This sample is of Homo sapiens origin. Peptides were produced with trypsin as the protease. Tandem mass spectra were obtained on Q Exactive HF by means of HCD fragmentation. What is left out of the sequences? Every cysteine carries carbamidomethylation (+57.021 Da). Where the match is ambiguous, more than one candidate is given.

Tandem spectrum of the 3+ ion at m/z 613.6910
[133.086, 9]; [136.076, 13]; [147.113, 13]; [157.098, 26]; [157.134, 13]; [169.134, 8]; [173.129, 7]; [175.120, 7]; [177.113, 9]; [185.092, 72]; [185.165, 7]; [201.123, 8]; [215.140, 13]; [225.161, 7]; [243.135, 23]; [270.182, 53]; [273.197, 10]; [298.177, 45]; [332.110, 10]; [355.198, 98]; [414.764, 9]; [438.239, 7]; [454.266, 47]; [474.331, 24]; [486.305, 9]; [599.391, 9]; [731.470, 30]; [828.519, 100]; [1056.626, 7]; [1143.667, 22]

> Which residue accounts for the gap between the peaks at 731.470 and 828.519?
A gap of 97.049 fits proline (P), residue mass 97.053.

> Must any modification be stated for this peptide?
Yes, namely acetylation on the N-terminus.

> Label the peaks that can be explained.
{"147.11": "y1", "157.10": "a2", "173.13": "VT-CO internal", "185.09": "b2", "201.12": "VT internal", "215.14": "TL internal", "243.14": "LE internal", "270.18": "a3", "298.18": "b3", "332.11": "ESD internal", "355.20": "b4", "414.76": "y8++", "454.27": "b5", "474.33": "y4", "731.47": "y7", "828.52": "y8", "1056.63": "y10", "1143.67": "y11"}

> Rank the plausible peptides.
(ac)-AALGVLESDLPSAVTLLK
Confidence: firm, 99%
Other candidates: nothing close

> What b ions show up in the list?
b2, b3, b4 and b5.

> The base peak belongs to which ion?
The ion observed at m/z 828.519 is y8. It represents the last 8 residues (PSAVTLLK), charge 1+.

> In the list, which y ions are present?
y1, y4, y7, y8, y10 and y11.